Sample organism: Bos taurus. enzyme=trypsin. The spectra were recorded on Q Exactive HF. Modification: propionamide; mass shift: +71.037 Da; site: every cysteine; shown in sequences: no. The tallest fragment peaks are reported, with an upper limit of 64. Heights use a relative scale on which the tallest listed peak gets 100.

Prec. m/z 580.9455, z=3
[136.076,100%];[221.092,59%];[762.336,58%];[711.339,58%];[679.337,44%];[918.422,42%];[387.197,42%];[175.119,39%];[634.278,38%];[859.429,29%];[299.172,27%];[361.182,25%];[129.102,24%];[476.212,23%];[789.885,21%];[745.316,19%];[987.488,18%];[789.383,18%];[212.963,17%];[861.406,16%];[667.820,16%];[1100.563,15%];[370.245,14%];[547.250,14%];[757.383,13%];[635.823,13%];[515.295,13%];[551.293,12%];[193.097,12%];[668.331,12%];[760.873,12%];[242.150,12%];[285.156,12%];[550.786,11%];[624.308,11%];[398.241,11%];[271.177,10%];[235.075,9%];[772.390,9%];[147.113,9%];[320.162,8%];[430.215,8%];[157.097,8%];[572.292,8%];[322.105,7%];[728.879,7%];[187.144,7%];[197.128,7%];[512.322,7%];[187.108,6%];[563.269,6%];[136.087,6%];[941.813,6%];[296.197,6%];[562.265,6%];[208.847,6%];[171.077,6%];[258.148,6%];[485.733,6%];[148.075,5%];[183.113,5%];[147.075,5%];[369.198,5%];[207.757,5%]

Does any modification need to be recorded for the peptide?
Yes; oxidation on M6.

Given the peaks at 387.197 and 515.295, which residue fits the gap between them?
A gap of 128.098 fits lysine (K), residue mass 128.095.

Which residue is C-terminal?
R, arginine.

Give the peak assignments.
[(175.119, "y1 +R"), (387.197, "y3 +PD"), (515.295, "y4 +K"), (258.148, "y4 2+"), (772.390, "y6 +QE"), (859.429, "y7 +S"), (430.215, "y7 2+"), (987.488, "y8 +Q"), (1100.563, "y9 +I"), (550.786, "y9 2+"), (624.308, "y10 2+ +M[Oxidation]"), (667.820, "y11 2+ +S"), (711.339, "y12 2+ +S"), (760.873, "y13 2+ +V"), (789.383, "y14 2+ +G"), (221.092, "b2 +YG"), (320.162, "b3 +V"), (485.733, "y8-NH3 2+"), (635.823, "y11-CH4SO 2+"), (679.337, "y12-CH4SO 2+"), (757.383, "y14-CH4SO 2+"), (476.212, "b5-H2O"), (193.097, "a2"), (129.102, "internal GV-CO"), (157.097, "internal GV"), (187.108, "internal VS"), (235.075, "internal SM[Oxidation]"), (242.150, "internal IQ"), (322.105, "internal SSM[Oxidation]"), (136.076, "immonium Y"), (551.293, "y9 2+ 13C"), (789.885, "y14 2+ 13C")]

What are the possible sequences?
1. YGVSSM[Oxidation]IQSQEKPDR - 0.99

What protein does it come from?
Aspartate--tRNA ligase, cytoplasmic (DARS1, Q3SYZ4), residues 29 to 43.

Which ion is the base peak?
mz=136.076; ion=immonium Y; description=the immonium ion of tyrosine